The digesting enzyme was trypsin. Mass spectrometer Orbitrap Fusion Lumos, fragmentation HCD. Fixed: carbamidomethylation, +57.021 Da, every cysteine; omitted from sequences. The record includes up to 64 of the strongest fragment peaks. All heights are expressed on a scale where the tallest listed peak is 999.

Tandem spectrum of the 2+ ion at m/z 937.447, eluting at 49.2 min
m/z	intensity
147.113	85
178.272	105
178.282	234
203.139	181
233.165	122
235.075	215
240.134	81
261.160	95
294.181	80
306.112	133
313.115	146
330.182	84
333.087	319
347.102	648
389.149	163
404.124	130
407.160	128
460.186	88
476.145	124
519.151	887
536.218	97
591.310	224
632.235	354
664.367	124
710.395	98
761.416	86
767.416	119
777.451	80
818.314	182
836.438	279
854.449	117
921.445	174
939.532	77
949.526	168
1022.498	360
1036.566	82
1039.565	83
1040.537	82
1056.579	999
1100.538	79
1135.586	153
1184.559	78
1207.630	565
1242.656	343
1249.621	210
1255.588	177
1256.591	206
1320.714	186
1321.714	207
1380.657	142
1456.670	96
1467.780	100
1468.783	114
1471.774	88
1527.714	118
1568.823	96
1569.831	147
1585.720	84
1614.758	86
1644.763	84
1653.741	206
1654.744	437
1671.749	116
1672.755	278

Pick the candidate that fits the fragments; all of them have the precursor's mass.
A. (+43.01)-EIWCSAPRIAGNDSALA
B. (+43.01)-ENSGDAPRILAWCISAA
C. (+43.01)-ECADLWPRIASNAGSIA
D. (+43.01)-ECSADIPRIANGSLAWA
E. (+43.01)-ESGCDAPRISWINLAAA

C - (+43.01)-ECADLWPRIASNAGSIA. Matched b and y ions stand at 3 for A, 0 for B, 13 for C, 2 for D and 0 for E.

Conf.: 90%
Fragment ions: 1056.579 [y11], 519.151 [b4], 347.102 [CAD internal], 632.235 [b5], 1242.656 [y12], 333.087 [b2], 1653.741 [b15-H2O], 1256.591 [b10 isotope], 818.314 [b6], 203.139 [y2], 1255.588 [b10], 404.124 [b3], 1527.714 [b13], 1671.749 [b15], 1456.670 [b12], 460.186 [CADL internal], 1184.559 [b9]